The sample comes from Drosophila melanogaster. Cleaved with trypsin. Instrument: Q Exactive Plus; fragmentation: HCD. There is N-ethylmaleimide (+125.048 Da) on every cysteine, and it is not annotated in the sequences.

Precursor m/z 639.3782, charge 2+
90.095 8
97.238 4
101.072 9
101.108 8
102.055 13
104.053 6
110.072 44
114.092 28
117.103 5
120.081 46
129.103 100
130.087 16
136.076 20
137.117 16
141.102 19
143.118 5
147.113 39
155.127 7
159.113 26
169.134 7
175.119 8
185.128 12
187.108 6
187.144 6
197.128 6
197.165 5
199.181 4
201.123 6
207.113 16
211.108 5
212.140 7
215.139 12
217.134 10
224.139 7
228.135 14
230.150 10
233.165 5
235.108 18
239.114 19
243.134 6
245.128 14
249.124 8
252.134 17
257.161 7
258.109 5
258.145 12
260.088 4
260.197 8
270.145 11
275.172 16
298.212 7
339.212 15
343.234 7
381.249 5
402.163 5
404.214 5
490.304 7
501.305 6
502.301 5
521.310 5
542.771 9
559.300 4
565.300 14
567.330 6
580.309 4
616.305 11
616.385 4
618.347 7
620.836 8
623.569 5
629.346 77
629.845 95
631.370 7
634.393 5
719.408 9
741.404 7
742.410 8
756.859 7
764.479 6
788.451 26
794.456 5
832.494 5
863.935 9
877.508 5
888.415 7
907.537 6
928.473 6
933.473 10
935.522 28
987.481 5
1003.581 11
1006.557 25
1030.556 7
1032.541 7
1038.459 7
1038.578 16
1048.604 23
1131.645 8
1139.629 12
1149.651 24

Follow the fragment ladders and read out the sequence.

For precursor m/z 639.3782 and charge 2+: neutral mass 1276.742 Da.

y series, reading in from the C-terminus, initial value water plus a proton (19.018):
y1 147.113: +128.095 = K
y2 275.172: +128.059 = Q
y3 404.214: +129.042 = E
y5 618.347: +214.133 = a gap that could be L/I + T
y7 788.451: +170.104 = a gap that could be A + V, or G + L/I
y8 935.522: +147.071 = F
y9 1048.604: +113.082 = L/I
y10 1149.651: +101.047 = T
How far from the last y ion to MH+? 128.10 = K

b ions read from the N-terminal end; the starting point is a proton (1.007):
b2 230.150: +229.143 = a gap that could be K + T
b3 343.234: +113.084 = L/I
b4 490.304: +147.070 = F
b? 1003.581: +513.277 = unidentified residues
b? 1131.645: +128.064 = Q
End of the b ladder to MH+ - H2O: 128.09 = K

That gives KTLF<gap 170.104><gap 214.133>EQK; these steps do not settle the rest. Any L could be I.

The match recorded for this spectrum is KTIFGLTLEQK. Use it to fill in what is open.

The gap of 170.104 is GL, calculated 170.106.
The gap of 214.133 is TL, calculated 214.132.
The peptide's calculated mass is 1276.739 Da.

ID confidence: firm
Labelled peaks:
Q immonium: 101.07
a(1): 101.11
E immonium: 102.06
F immonium: 120.08
y(1)-H2O: 129.10
y(1)-NH3: 130.09
y(1): 147.11
b(2)-H2O: 212.14
b(2): 230.15
y(2)-H2O: 257.16
y(2)-NH3: 258.15
y(2): 275.17
b(3): 343.23
y(3): 404.21
b(4): 490.30
y(5): 618.35
y(7): 788.45
y(8): 935.52
b(9): 1003.58
y(9): 1048.60
b(10): 1131.65
y(10): 1149.65